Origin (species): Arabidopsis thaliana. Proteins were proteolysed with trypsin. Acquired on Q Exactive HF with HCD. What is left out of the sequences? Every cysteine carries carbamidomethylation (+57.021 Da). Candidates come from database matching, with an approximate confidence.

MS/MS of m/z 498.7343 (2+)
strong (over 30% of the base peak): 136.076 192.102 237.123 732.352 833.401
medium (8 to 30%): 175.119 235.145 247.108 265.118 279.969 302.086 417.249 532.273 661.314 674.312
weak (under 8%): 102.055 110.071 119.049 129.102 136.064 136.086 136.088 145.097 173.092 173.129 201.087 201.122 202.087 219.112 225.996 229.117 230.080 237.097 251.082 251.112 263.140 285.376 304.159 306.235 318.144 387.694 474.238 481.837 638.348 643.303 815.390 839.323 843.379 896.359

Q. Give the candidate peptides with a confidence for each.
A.
1) YTAEDLER (confidence 99%)

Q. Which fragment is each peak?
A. 175.119 = y1; 304.159 = y2; 417.249 = y3; 532.273 = y4; 661.314 = y5; 732.352 = y6; 833.401 = y7; 265.118 = b2; 643.303 = y5-H2O; 815.390 = y7-H2O; 247.108 = b2-H2O; 318.144 = b3-H2O; 237.123 = a2; 145.097 = internal TA-CO; 173.092 = internal TA; 201.087 = internal AE; 201.122 = internal DL-CO; 229.117 = internal DL; 102.055 = imm E; 136.076 = imm Y

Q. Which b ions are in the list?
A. b2.

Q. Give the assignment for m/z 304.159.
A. At m/z 304.159: y2, corresponding to the last 2 residues (ER), charge 1+.

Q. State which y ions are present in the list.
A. y1, y2, y3, y4, y5, y6 and y7.